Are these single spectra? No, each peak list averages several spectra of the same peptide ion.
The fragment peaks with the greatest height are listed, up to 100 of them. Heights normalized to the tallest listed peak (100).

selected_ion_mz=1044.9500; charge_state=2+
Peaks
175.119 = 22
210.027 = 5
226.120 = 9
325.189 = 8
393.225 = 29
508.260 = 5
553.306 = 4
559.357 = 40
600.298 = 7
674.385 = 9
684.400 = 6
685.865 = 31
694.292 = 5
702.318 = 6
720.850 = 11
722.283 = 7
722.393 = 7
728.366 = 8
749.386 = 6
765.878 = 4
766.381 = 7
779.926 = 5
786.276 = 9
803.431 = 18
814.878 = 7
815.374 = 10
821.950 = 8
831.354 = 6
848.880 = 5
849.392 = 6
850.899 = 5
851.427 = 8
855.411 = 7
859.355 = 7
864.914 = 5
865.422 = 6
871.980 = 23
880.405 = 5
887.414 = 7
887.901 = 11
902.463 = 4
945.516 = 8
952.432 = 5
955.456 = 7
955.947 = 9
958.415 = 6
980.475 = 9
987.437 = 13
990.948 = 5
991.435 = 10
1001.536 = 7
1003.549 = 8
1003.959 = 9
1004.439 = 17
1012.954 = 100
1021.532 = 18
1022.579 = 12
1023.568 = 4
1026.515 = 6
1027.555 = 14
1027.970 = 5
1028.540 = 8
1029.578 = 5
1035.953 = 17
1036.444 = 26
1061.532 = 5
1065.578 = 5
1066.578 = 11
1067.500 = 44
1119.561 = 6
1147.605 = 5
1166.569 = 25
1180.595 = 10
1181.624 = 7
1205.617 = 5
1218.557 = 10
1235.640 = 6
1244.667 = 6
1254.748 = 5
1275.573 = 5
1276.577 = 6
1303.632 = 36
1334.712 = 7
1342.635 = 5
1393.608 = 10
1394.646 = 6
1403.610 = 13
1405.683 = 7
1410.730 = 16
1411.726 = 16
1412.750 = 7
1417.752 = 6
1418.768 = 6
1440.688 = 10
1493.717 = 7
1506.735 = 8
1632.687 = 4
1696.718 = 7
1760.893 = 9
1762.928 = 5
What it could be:
1) DAEGM(ox)EHHVSEETLDAFR 99%
PTMs: oxidation on M5 | Explained intensity: 39% | Backbone bonds with an ion: 12 of 17 | Organism: Escherichia coli | Order not shown by the fragments: A2-E3, G4-E6, T13-L14, A16-F17
Peak identities: y1 (175.119); y3 (393.225); y4 (508.260); y12^2 (720.850); b7-CH4SO (722.283); y6 (722.393); b7 (786.276); y7 (851.427); y15-CH4SO^2 (855.411); y15^2 (887.414); y15^2+i (887.901); b9-CH4SO (958.415); y8 (980.475); y17^2 (987.437); parent-CH4SO^2 (1012.954); parent-H2O^2 (1035.953); parent-NH3^2 (1036.444); y9 (1067.500); y10 (1166.569); y11 (1303.632); y12 (1440.688); b15-CH4SO (1632.687)

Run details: The biological source of the sample is Escherichia coli. These are HCD spectra.